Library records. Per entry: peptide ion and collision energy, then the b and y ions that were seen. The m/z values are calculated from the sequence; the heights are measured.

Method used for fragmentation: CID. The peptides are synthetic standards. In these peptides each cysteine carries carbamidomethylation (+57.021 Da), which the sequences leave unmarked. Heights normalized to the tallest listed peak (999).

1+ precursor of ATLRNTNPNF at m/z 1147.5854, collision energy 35
377.182 93 y3
442.277 275 b4
491.225 70 y4
556.320 209 b5
657.368 115 b6
771.411 797 b7
862.417 186 y7
868.464 78 b8
975.501 221 y8
982.506 999 b9
1076.548 57 y9

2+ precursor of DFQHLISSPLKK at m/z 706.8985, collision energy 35
263.103 36 b2
275.208 59 y2
330.208 3 y6^2+
388.292 21 y3
391.161 45 b3
421.214 1 b7^2+
443.292 3 y8^2+
485.345 245 y4
511.821 286 y9^2+
513.256 48 b9^2+
528.220 352 b4
569.798 6 b10^2+
572.377 237 y5
575.851 131 y10^2+
633.846 33 b11^2+
641.304 843 b5
649.385 852 y11^2+
659.409 757 y6
754.388 628 b6
772.493 999 y7
841.420 159 b7
885.577 669 y8
928.452 150 b8
1022.636 539 y9
1025.505 20 b9
1138.589 333 b10
1150.694 40 y10
1266.684 188 b11

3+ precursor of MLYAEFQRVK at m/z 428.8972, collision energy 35
147.113 3 y1
245.132 76 b2
246.181 7 y2
265.674 1 y4^2+
339.208 15 y5^2+
402.282 5 y3
403.730 7 y6^2+
408.195 9 b3
439.248 43 y7^2+
479.232 2 b4
520.780 999 y8^2+
530.341 4 y4
569.789 2 b9^2+
577.322 496 y9^2+
608.275 3 b5
677.409 2 y5
755.343 1 b6
806.452 1 y6
877.489 1 y7
883.402 1 b7
1039.503 1 b8
1040.552 1 y8